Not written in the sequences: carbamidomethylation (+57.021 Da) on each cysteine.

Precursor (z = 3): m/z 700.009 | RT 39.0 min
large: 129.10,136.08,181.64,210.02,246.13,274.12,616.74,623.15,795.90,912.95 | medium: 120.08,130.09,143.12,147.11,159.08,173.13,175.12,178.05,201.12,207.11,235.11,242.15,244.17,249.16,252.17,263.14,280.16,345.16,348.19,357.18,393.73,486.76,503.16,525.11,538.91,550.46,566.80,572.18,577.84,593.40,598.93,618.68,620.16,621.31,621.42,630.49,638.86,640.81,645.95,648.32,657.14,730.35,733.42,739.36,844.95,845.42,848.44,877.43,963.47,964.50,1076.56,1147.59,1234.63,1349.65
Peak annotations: y1-H2O (129.10); y1-NH3 (130.09); Imm-Y (136.08); y1 (147.11); internal-SA (159.08); internal-AY-CO (207.11); internal-AY (235.11); internal-LQ (242.15); a2 (246.13); b2 (274.12); b3 (345.16); internal-AYL (348.19); internal-LQD (357.18); b5 (621.31); y13-H2O^2+ (730.35); y6 (733.42); y13^2+ (739.36); y14^2+ (795.90); y7 (848.44); y15^2+ (877.43); y16^2+ (912.95); y8 (963.47); y9 (1076.56); y10 (1147.59); y11 (1234.63); y12 (1349.65)
Call: [+43.0058]-MVAYLQDSALDDERLTSK (80%)

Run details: The sample was obtained from Mus musculus. The sample: material: keratinocytes; genotype: Cre-inducible TurboID-MAP3K1 transgenic. The sample was digested using trypsin. Tandem mass spectra were obtained on Orbitrap Eclipse by means of HCD fragmentation.